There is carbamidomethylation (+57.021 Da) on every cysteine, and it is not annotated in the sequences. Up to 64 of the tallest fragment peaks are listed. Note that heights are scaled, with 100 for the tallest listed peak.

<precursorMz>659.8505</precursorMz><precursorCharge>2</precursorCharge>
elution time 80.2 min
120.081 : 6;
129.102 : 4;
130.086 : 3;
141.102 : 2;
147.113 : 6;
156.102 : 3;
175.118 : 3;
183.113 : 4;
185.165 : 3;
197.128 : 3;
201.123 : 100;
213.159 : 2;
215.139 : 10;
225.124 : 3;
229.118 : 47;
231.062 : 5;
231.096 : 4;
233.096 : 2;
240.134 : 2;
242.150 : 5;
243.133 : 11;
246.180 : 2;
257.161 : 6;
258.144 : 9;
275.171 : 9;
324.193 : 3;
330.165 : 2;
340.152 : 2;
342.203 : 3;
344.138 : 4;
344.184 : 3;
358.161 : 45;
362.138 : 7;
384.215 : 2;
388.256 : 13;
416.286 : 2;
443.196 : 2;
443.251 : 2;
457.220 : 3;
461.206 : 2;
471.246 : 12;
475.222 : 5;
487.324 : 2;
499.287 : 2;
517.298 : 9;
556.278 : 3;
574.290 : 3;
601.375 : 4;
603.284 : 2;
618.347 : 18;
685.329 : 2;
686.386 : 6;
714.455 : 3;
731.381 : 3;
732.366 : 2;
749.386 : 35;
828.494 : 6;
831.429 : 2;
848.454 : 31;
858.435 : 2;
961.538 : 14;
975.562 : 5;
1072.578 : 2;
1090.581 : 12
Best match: DIELVMTELQK - 0.99
Mods: none
Monoisotopic mass: 1317.6850 Da
Error: +1.1 ppm
Species: Solanum lycopersicum
Matched peaks:
mz,ion
201.123,a2+
229.118,b2+
358.161,b3+
749.386,y6+
848.454,y7+
618.347,y5+
961.538,y8+
388.256,y3+
471.246,b4+
1090.581,y9+
243.133,int(IE)
215.139,int(IE-CO)
275.171,y2+
517.298,y4+
258.144,y2-NH3+
362.138,int(MTE)
147.113,y1+
257.161,y2-H2O+
475.222,int(MTEL)
242.150,int(LQ)
129.102,y1-H2O+
231.096,int(TE)
731.381,y6-H2O+
185.165,int(LV-CO)
130.086,y1-NH3+
344.184,int(TEL)
225.124,int(IE-H2O)
342.203,int(ELV)
324.193,int(ELV-H2O)
443.251,a4+
213.159,int(LV)
1072.578,y9-H2O+
499.287,y4-H2O+
732.366,y6-NH3+
461.206,int(VMTE)
233.096,int(MT)
330.165,a3+
831.429,y7-NH3+
340.152,b3-H2O+

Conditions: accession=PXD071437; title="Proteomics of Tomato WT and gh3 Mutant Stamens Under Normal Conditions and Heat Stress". Species of origin: Solanum lycopersicum. Sample details: strain: Micro-Tom; material: stamens from 10 mm floral buds. Proteolytic enzyme: trypsin. The mass spectrometer used for acquisition was Q Exactive.